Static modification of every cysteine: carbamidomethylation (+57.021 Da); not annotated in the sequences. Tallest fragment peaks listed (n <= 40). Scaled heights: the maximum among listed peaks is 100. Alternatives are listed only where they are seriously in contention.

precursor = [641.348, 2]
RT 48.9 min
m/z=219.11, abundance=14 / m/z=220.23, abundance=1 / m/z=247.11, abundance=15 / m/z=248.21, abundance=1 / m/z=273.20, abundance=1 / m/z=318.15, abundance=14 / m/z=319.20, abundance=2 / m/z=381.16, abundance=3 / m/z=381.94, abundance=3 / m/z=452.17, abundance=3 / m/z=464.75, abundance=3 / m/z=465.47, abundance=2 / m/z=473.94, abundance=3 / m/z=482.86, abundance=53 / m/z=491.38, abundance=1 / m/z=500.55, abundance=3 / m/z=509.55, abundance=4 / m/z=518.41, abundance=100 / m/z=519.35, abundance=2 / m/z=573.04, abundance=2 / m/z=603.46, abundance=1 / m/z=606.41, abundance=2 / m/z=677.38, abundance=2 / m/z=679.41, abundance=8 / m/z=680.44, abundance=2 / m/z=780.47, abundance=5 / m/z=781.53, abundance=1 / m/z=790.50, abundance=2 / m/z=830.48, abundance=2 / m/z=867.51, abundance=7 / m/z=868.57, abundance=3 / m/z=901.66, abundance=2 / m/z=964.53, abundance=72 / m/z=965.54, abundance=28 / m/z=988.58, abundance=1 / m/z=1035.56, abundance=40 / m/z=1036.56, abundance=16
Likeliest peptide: FVAPSTGGIASFK (prob. 0.99)
Mods: none | Theoretical neutral mass: 1280.6765 Da | Share of listed intensity explained: 92% | Backbone bonds with an ion: 8 of 12 | From protein: SPRY domain-containing SOCS box protein (S5RAK9)
Ion assignments:
219.11 a2+
247.11 b2+
318.15 b3+
381.16 y3+
452.17 y4+
473.94 y10-H2O++
482.86 y10++
518.41 y11++
679.41 y7+
680.44 y7+ isotope
780.47 y8+
781.53 y8+ isotope
830.48 b9+
867.51 y9+
868.57 y9+ isotope
964.53 y10+
965.54 y10+ isotope
988.58 b11+
1035.56 y11+
1036.56 y11+ isotope

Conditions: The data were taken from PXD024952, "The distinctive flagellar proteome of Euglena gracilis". In terms of species, the sample is from Euglena gracilis. Sample details: strain: Z1; medium: Hutner's medium; material: flagellar fraction. The proteins had been digested by trypsin. Spectra from LTQ Orbitrap Velos, fragmentation method CID. Fragments were measured at unit resolution, so match them within 0.5 m/z.